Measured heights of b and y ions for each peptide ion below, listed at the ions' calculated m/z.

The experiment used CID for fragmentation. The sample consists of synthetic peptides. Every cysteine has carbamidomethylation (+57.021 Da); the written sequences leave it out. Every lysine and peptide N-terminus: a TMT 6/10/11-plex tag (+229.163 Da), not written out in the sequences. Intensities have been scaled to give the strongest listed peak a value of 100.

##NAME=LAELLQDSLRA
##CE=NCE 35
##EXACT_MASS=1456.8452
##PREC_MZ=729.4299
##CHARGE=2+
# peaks
pic 246.1561 intensité 3 "y2"
pic 343.2543 intensité 31 "b1"
pic 345.1825 intensité 3 "y6++"
pic 359.2401 intensité 4 "y3"
pic 414.2914 intensité 18 "b2"
pic 446.2722 intensité 100 "y4"
pic 458.2665 intensité 3 "y8++"
pic 522.7878 intensité 3 "y9++"
pic 543.3340 intensité 43 "b3"
pic 558.3064 intensité 3 "y10++"
pic 561.2991 intensité 11 "y5"
pic 656.4180 intensité 44 "b4"
pic 684.9061 intensité 8 "b10++"
pic 689.3577 intensité 11 "y6"
pic 769.5021 intensité 29 "b5"
pic 802.4418 intensité 14 "y7"
pic 897.5607 intensité 12 "b6"
pic 915.5258 intensité 21 "y8"
pic 1012.5876 intensité 51 "b7"
pic 1044.5684 intensité 10 "y9"
pic 1099.6196 intensité 6 "b8"
pic 1115.6055 intensité 17 "y10"
pic 1212.7037 intensité 4 "b9"
$$$$

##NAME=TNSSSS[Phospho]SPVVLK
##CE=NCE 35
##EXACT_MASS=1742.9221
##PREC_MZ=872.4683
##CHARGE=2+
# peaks
pic 331.2179 intensité 11 "b1"
pic 376.2757 intensité 100 "y1"
pic 445.2608 intensité 13 "b2"
pic 489.3598 intensité 74 "y2"
pic 519.7935 intensité 3 "y7++"
pic 532.2928 intensité 15 "b3"
pic 588.4282 intensité 47 "y3"
pic 606.8256 intensité 18 "y9++"
pic 619.3249 intensité 14 "b4"
pic 650.3416 intensité 9 "y10++"
pic 687.4966 intensité 21 "y4"
pic 706.3569 intensité 26 "b5"
pic 707.3630 intensité 14 "y11++"
pic 784.5494 intensité 99 "y5"
pic 960.3873 intensité 10 "b7"
pic 1038.5798 intensité 8 "y7"
pic 1057.4401 intensité 11 "b8"
pic 1125.6118 intensité 2 "y8"
pic 1156.5084 intensité 15 "b9"
pic 1212.6438 intensité 11 "y9"
pic 1255.5769 intensité 19 "b10"
pic 1299.6759 intensité 7 "y10"
pic 1368.6609 intensité 34 "b11"
pic 1413.7188 intensité 5 "y11"
$$$$

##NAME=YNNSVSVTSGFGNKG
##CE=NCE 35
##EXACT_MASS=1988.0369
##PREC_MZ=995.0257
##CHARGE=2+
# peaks
pic 393.2336 intensité 17 "b1"
pic 433.2972 intensité 14 "y2"
pic 507.2765 intensité 12 "b2"
pic 547.3401 intensité 10 "y3"
pic 591.8195 intensité 2 "y10++"
pic 604.3616 intensité 45 "y4"
pic 621.3194 intensité 26 "b3"
pic 684.8697 intensité 2 "y12++"
pic 708.3514 intensité 59 "b4"
pic 751.4300 intensité 17 "y5"
pic 798.9126 intensité 2 "y14++"
pic 807.4199 intensité 62 "b5"
pic 808.4515 intensité 62 "y6"
pic 894.4518 intensité 57 "b6"
pic 895.4835 intensité 74 "y7"
pic 957.5097 intensité 83 "b14++"
pic 996.5312 intensité 3 "y8"
pic 1094.5680 intensité 29 "b8"
pic 1095.5996 intensité 41 "y9"
pic 1181.6000 intensité 16 "b9"
pic 1182.6316 intensité 100 "y10"
pic 1238.6215 intensité 14 "b10"
pic 1281.7001 intensité 22 "y11"
pic 1368.7321 intensité 24 "y12"
pic 1385.6898 intensité 17 "b11"
pic 1442.7113 intensité 5 "b12"
pic 1482.7750 intensité 14 "y13"
pic 1556.7543 intensité 10 "b13"
pic 1596.8179 intensité 21 "y14"
$$$$

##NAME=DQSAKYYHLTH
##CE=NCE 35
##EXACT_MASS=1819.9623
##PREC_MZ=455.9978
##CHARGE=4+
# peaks
pic 156.0768 intensité 14 "y1"
pic 254.1373 intensité 15 "y4++"
pic 257.1244 intensité 12 "y2"
pic 335.6690 intensité 7 "y5++"
pic 345.1971 intensité 21 "b1"
pic 370.2085 intensité 16 "y3"
pic 397.5555 intensité 4 "y7+++"
pic 417.2007 intensité 5 "y6++"
pic 421.2345 intensité 6 "y8+++"
pic 450.2452 intensité 3 "y9+++"
pic 473.2557 intensité 11 "b2"
pic 484.5943 intensité 35 "b8+++"
pic 492.9314 intensité 7 "y10+++"
pic 494.7950 intensité 100 "b5++"
pic 507.2674 intensité 36 "y4"
pic 522.2890 intensité 18 "b9+++"
pic 555.9716 intensité 29 "b10+++"
pic 560.2878 intensité 13 "b3"
pic 576.3267 intensité 100 "b6++"
pic 595.8296 intensité 31 "y7++"
pic 631.3249 intensité 9 "b4"
pic 657.8583 intensité 58 "b7++"
pic 670.3307 intensité 13 "y5"
pic 674.8642 intensité 4 "y9++"
pic 726.3878 intensité 5 "b8++"
pic 833.3940 intensité 6 "y6"
$$$$

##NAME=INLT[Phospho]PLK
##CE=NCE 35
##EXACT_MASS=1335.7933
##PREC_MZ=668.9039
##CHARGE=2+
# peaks
pic 343.2543 intensité 8 "b1"
pic 376.2757 intensité 19 "y1"
pic 440.7590 intensité 2 "y5++"
pic 457.2972 intensité 6 "b2"
pic 489.3598 intensité 3 "y2"
pic 497.7804 intensité 2 "y6++"
pic 570.3813 intensité 8 "b3"
pic 586.4125 intensité 100 "y3"
pic 751.3953 intensité 6 "b4"
pic 880.5106 intensité 6 "y5"
pic 961.5321 intensité 7 "b6"
pic 994.5536 intensité 3 "y6"
$$$$

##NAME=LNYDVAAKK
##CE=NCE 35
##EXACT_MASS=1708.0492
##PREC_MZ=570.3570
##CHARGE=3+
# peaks
pic 343.2543 intensité 9 "b1"
pic 367.2704 intensité 6 "y2++"
pic 376.2757 intensité 32 "y1"
pic 402.7890 intensité 12 "y3++"
pic 438.3076 intensité 21 "y4++"
pic 457.2972 intensité 6 "b2"
pic 487.8418 intensité 100 "y5++"
pic 545.3552 intensité 11 "y6++"
pic 620.3605 intensité 5 "b3"
pic 626.8869 intensité 12 "y7++"
pic 667.3976 intensité 15 "b8++"
pic 683.9084 intensité 48 "y8++"
pic 733.5336 intensité 6 "y2"
pic 735.3875 intensité 73 "b4"
pic 804.5707 intensité 3 "y3"
pic 834.4559 intensité 6 "b5"
pic 875.6078 intensité 3 "y4"
pic 905.4930 intensité 5 "b6"
pic 974.6763 intensité 2 "y5"
pic 976.5301 intensité 2 "b7"
$$$$

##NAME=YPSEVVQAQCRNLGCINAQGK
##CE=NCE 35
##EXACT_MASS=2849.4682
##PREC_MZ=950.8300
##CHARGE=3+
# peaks
pic 376.2757 intensité 5 "y1"
pic 393.2336 intensité 23 "b1"
pic 433.2972 intensité 10 "y2"
pic 561.3558 intensité 7 "y3"
pic 577.3184 intensité 4 "b3"
pic 632.3929 intensité 6 "y4"
pic 706.3609 intensité 11 "b4"
pic 730.4037 intensité 4 "y11++"
pic 746.4358 intensité 13 "y5"
pic 774.3955 intensité 5 "b11++"
pic 805.4293 intensité 8 "b5"
pic 810.4190 intensité 2 "y12++"
pic 831.4170 intensité 5 "b12++"
pic 859.5199 intensité 7 "y6"
pic 874.4483 intensité 10 "y13++"
pic 887.9590 intensité 26 "b13++"
pic 904.4977 intensité 10 "b6"
pic 909.9669 intensité 15 "y14++"
pic 916.4697 intensité 6 "b14++"
pic 973.9962 intensité 6 "y15++"
pic 996.4851 intensité 7 "b15++"
pic 1019.5505 intensité 4 "y7"
pic 1023.5303 intensité 10 "y16++"
pic 1032.5563 intensité 6 "b7"
pic 1053.0271 intensité 2 "b16++"
pic 1073.0646 intensité 21 "y17++"
pic 1076.5720 intensité 14 "y8"
pic 1103.5934 intensité 7 "b8"
pic 1110.0486 intensité 7 "b17++"
pic 1137.5858 intensité 4 "y18++"
pic 1145.5671 intensité 6 "b18++"
pic 1181.1019 intensité 6 "y19++"
pic 1189.6560 intensité 2 "y9"
pic 1209.5964 intensité 19 "b19++"
pic 1229.6283 intensité 100 "y20++"
pic 1231.6520 intensité 8 "b9"
pic 1238.1072 intensité 2 "b20++"
pic 1303.6990 intensité 7 "y10"
pic 1747.8893 intensité 2 "y13"
$$$$

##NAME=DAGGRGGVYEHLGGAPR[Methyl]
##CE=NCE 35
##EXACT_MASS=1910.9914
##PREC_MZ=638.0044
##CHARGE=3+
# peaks
pic 189.1346 intensité 2 "y1"
pic 286.1874 intensité 4 "y2"
pic 292.6794 intensité 1 "y6++"
pic 343.6928 intensité 6 "b5++"
pic 345.1971 intensité 21 "b1"
pic 357.2245 intensité 2 "y3"
pic 361.2088 intensité 4 "y7++"
pic 372.2035 intensité 3 "b6++"
pic 414.2459 intensité 5 "y4"
pic 416.2343 intensité 3 "b2"
pic 425.7301 intensité 3 "y8++"
pic 450.2485 intensité 3 "b8++"
pic 471.2674 intensité 35 "y5"
pic 473.2557 intensité 5 "b3"
pic 507.2618 intensité 4 "y9++"
pic 530.2772 intensité 8 "b4"
pic 531.7802 intensité 10 "b9++"
pic 556.7960 intensité 2 "y10++"
pic 584.3515 intensité 20 "y6"
pic 585.3067 intensité 7 "y11++"
pic 596.3014 intensité 30 "b10++"
pic 613.8174 intensité 30 "y12++"
pic 664.8309 intensité 36 "b11++"
pic 686.3783 intensité 4 "b5"
pic 691.8680 intensité 5 "y13++"
pic 720.3787 intensité 4 "y14++"
pic 721.3729 intensité 12 "b12++"
pic 721.4104 intensité 43 "y7"
pic 743.3998 intensité 8 "b6"
pic 748.8895 intensité 8 "y15++"
pic 749.8837 intensité 12 "b13++"
pic 778.3943 intensité 41 "b14++"
pic 784.4080 intensité 100 "y16++"
pic 800.4212 intensité 47 "b7"
pic 813.9129 intensité 28 "b15++"
pic 850.4530 intensité 6 "y8"
pic 862.4393 intensité 14 "b16++"
pic 899.4896 intensité 2 "b8"
pic 1013.5163 intensité 4 "y9"
pic 1062.5530 intensité 2 "b9"
pic 1169.6062 intensité 2 "y11"
pic 1191.5956 intensité 3 "b10"
pic 1226.6277 intensité 5 "y12"
$$$$

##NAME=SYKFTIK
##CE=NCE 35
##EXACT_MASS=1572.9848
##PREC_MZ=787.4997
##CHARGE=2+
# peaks
pic 317.2022 intensité 21 "b1"
pic 376.2757 intensité 100 "y1"
pic 480.2656 intensité 13 "b2"
pic 489.3598 intensité 26 "y2"
pic 492.7996 intensité 5 "b4++"
pic 543.3234 intensité 32 "b5++"
pic 547.8705 intensité 11 "y5++"
pic 590.4075 intensité 48 "y3"
pic 599.8654 intensité 35 "b6++"
pic 629.4022 intensité 66 "y6++"
pic 737.4759 intensité 82 "y4"
pic 837.5234 intensité 62 "b3"
pic 984.5919 intensité 30 "b4"
pic 1085.6395 intensité 37 "b5"
pic 1094.7338 intensité 36 "y5"
pic 1198.7236 intensité 80 "b6"
pic 1257.7971 intensité 26 "y6"
$$$$

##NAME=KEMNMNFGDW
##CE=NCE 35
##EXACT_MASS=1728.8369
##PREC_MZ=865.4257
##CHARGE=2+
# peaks
pic 320.1241 intensité 1 "y2"
pic 524.2140 intensité 1 "y4"
pic 546.8010 intensité 4 "b5++"
pic 587.4281 intensité 4 "b1"
pic 603.8224 intensité 28 "b6++"
pic 677.3566 intensité 19 "b7++"
pic 705.8673 intensité 9 "b8++"
pic 716.4707 intensité 4 "b2"
pic 763.3808 intensité 100 "b9++"
pic 769.2974 intensité 2 "y6"
pic 847.5112 intensité 9 "b3"
pic 961.5541 intensité 4 "b4"
pic 1092.5946 intensité 4 "b5"
pic 1206.6376 intensité 4 "b6"
$$$$